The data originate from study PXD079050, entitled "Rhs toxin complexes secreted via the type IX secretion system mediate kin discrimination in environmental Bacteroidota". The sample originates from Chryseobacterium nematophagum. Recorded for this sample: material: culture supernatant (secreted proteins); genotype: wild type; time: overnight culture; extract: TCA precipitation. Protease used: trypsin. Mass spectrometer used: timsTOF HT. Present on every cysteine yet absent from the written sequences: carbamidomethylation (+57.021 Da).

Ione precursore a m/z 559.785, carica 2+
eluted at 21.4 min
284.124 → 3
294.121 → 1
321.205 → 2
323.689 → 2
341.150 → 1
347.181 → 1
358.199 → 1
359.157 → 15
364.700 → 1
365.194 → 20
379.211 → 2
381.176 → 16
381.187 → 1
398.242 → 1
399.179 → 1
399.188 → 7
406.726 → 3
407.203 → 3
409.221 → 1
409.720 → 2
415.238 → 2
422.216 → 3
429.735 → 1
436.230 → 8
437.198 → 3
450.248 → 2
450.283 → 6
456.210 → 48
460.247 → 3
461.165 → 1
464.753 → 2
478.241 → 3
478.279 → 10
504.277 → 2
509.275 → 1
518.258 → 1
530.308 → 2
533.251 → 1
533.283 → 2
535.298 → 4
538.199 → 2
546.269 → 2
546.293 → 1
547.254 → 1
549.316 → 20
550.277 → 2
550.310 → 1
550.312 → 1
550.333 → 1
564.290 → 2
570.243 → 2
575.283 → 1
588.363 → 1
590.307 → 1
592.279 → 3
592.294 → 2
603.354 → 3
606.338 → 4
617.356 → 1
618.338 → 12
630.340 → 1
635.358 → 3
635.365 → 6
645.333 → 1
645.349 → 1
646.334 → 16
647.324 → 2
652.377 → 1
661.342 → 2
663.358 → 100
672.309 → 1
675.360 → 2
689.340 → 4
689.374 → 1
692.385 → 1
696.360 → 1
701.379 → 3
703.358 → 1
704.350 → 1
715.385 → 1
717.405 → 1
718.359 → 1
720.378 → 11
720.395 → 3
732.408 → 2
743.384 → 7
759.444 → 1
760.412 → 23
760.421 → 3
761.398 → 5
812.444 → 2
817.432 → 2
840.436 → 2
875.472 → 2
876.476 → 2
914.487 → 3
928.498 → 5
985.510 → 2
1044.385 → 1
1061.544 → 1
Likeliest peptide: VQHIANPPADG, confident
Theoretical neutral mass: 1117.5516 Da | Share of listed intensity explained: 65% | Cleavages seen: 6 of 10 | Termini: one end was not made by the enzyme | Order taken from the database: V1-H3, P8-A9, D10-G11
Labelled peaks: 359.157 is y4 | 456.210 is y5 | 365.194 is b3 | 478.279 is b4 | 549.316 is b5 | 663.358 is b6 | 760.412 is b7 | 928.498 is b9 | 464.753 is b9++ | 347.181 is b3-H2O | 645.349 is b6-H2O | 646.334 is b6-NH3 | 743.384 is b7-NH3 | 840.436 is b8-NH3 | 450.283 is a4 | 635.365 is a6 | 284.124 is internal-PAD | 379.211 is internal-QHI | 381.176 is internal-PPAD | 436.230 is internal-HIAN | 450.248 is internal-QHIA